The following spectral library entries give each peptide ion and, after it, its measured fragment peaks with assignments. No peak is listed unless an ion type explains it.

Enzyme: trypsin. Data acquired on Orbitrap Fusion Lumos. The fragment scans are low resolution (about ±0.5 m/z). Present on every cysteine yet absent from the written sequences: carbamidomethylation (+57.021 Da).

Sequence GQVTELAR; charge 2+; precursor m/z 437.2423
peak 158.2 / 80 (a2 or y1-17) | peak 169.2 / 398 (b2-17) | peak 175.3 / 238 (y1)
peak 186.2 / 779 (b2) | peak 229.3 / 59 (y2-17) | peak 246.3 / 82 (y2)
peak 285.3 / 52 (b3) | peak 295.3 / 42 (y5^2) | peak 342.4 / 69 (y3-17)
peak 359.4 / 241 (y3) | peak 488.4 / 229 (y4) | peak 589.4 / 999 (y5)
peak 590.4 / 74 (y5 iso1) | peak 670.5 / 46 (y6-18) | peak 688.5 / 875 (y6)
peak 689.5 / 57 (y6 iso1)
P(correct): 99%